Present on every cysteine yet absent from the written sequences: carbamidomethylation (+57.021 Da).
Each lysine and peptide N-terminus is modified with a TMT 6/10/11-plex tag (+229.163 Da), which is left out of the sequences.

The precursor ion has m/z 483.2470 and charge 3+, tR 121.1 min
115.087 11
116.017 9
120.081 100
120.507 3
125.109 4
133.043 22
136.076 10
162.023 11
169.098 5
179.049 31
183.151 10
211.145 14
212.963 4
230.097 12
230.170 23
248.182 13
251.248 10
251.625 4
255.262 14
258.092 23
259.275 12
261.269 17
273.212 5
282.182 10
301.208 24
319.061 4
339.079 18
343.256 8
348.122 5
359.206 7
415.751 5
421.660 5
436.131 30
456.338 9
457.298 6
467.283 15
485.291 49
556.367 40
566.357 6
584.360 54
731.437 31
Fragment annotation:
179.049: y1
339.079: y2
436.131: y3
301.208: b1
485.291: b3
584.360: b4
731.437: b5
467.283: b3-H2O
566.357: b4-H2O
273.212: a1
457.298: a3
556.367: a4
169.098: internal AP
183.151: internal PL-CO
211.145: internal PL
230.097: internal PC-CO
258.092: internal PC
282.182: internal PLA
120.081: imm. F
133.043: imm. C(cam)
230.170: intact tag
Potential peptides:
  APSVFPLAPCC: confident
Modified residues: only the fixed ones
Calculated mass: 1446.7202 Da
Share of listed intensity explained: 76%
Cleavage: one end was not made by the enzyme
Order taken from the database: P2-S3, P6-A8

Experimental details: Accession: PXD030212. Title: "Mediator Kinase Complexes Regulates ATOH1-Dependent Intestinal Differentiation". The material is from Mus musculus. Conditions of this sample: material: small intestinal organoids. Proteolysis: trypsin. MS used: Orbitrap Exploris 480.